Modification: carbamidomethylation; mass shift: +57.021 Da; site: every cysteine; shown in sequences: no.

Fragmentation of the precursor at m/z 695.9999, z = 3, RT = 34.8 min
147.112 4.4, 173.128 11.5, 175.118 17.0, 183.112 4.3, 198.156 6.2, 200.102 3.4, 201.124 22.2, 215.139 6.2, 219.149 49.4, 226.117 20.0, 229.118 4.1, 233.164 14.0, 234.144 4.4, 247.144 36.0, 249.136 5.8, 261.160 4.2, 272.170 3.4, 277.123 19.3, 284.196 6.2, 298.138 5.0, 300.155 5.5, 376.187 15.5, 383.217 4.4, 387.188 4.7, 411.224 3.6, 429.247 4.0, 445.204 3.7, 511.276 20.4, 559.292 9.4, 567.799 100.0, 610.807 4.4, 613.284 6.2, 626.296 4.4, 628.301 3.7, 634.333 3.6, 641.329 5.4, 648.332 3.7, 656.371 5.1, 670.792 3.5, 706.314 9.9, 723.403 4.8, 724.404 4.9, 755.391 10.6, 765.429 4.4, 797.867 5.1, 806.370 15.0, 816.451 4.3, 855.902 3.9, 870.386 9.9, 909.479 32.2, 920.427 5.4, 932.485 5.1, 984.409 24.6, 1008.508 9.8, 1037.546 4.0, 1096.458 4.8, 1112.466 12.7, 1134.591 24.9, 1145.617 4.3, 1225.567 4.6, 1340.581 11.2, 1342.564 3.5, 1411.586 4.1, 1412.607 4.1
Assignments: 175.12: y1 +R, 383.22: y3 +AH, 511.28: y4 +Q, 626.30: y5 +D, 870.39: y7 +DE, 984.41: y8 +N, 1112.47: y9 +Q, 1225.57: y10 +L, 613.28: y10++, 1340.58: y11 +D, 670.79: y11++, 706.31: y12++ +A, 806.37: y14++ +SL, 855.90: y15++ +V, 920.43: y16++ +E, 247.14: b2 +VF, 376.19: b3 +E, 797.87: y14-NH3++, 219.15: a2, 300.16: int(LAD), 387.19: int(SLAD)
Sequence: VFEVSLADLQNDEDQAHR (99%)
PTMs: none | Error: +0.7 ppm | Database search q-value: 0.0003 | Neutral mass: 2084.978 Da

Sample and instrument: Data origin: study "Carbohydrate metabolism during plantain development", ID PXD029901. Taxonomy: Musa AAB Group. Experimental condition: material: fruit pulp; extract: phenol extraction, ammonium acetate precipitation, tryptic digest. Protease used: trypsin. Acquisition instrument: Q Exactive.